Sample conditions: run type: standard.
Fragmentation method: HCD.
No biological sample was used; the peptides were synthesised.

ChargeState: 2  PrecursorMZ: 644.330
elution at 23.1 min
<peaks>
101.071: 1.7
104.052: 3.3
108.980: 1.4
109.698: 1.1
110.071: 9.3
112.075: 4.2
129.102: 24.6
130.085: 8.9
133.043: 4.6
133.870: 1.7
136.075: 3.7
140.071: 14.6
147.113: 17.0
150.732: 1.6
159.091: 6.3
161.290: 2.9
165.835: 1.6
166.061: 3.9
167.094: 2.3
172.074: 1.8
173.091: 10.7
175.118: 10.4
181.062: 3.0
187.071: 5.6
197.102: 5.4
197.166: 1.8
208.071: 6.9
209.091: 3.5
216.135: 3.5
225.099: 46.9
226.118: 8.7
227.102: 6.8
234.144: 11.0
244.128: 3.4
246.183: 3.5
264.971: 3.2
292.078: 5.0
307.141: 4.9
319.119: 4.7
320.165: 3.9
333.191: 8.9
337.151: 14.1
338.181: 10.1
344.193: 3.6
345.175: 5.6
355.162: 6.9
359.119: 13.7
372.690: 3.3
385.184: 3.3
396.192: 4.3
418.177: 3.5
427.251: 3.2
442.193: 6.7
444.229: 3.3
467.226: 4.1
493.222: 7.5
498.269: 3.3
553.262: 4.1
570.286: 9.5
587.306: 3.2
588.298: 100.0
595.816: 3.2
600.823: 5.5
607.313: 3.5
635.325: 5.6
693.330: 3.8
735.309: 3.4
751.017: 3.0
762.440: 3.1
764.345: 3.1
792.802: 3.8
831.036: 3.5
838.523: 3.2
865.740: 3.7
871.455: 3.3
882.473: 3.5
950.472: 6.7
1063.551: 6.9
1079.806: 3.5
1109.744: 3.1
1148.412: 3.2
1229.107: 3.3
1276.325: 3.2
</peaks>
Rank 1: SHLEKSLC(cam)WK, 0.99
Backbone bonds with an ion: 8 of 9; Residues whose order the peaks leave open: S6-L7
Fragment ions: H immonium = 110.071; y1-H2O = 129.102; y1-NH3 = 130.085; C(cam) immonium = 133.043; y1 = 147.113; W immonium = 159.091; a2 = 197.102; b2 = 225.099; b3-H2O = 320.165; y2 = 333.191; b3 = 338.181; internal EKS = 345.175; b4 = 467.226; y3 = 493.222; y4-H2O = 588.298; y9++ = 600.823; precursor-H2O++ = 635.325; y5 = 693.330; y7 = 950.472; y8 = 1063.551